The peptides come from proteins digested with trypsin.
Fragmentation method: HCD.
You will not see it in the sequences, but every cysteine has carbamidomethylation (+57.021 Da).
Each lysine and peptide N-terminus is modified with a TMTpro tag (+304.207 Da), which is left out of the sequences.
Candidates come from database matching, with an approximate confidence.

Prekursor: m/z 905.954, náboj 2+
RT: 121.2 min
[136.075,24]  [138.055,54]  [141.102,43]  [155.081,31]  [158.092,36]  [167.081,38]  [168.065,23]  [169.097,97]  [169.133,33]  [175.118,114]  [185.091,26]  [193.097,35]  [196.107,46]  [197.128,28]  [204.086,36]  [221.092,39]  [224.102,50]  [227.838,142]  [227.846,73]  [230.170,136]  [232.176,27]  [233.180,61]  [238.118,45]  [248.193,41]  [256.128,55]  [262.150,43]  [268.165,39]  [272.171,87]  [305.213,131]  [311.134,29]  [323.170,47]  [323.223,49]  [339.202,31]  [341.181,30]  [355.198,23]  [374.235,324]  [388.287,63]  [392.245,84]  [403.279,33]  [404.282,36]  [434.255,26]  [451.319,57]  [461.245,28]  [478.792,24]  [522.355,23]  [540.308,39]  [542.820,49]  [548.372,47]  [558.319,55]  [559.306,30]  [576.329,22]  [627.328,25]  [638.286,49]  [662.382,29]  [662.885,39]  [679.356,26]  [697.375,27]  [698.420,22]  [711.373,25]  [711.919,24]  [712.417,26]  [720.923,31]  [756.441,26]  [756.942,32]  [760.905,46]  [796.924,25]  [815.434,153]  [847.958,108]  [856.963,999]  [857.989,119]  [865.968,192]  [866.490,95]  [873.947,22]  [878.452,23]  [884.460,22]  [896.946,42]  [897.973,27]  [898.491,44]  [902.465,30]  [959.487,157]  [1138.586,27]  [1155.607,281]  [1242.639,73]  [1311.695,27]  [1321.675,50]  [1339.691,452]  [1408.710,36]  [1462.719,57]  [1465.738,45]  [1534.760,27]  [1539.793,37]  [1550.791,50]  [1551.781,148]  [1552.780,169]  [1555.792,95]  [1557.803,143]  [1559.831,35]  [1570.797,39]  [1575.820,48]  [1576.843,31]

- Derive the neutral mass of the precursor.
  1809.893 Da. Working: subtract the proton mass 1.00728 from the m/z, then multiply by 2.

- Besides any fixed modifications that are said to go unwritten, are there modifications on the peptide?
  Yes - phosphorylation on S1.

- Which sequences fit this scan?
  S(ph)PSPVGSPASVAQSR (very high)

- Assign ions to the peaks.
  175.12 y(1)
262.15 y(2)
461.25 y(4)
815.43 y(8)
902.47 y(9)
959.49 y(10)
1155.61 y(12)
1242.64 y(13)
1339.69 y(14)
158.09 y(1)-NH3
884.46 y(9)-H2O
1138.59 y(12)-NH3
1321.68 y(14)-H2O
558.32 b(3)-H3PO4
638.29 b(3)-H2O
898.49 b(7)-H3PO4
856.96 p-H3PO4++
896.95 p-H2O++
238.12 int SPA-H2O
256.13 int SPA
341.18 int SPVG
355.20 int PASV
305.21 cleaved tag

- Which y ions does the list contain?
  y1, y2, y4, y8, y9, y10, y12, y13 and y14.

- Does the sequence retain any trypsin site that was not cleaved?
  Count: 0.

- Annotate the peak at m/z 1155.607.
  m/z 1155.607 represents y(12), namely the last 12 residues (PVGSPASVAQSR), charge 1+.

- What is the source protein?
  AT-rich interactive domain-containing protein 1A (ARID1A, O14497), residues 696 to 710.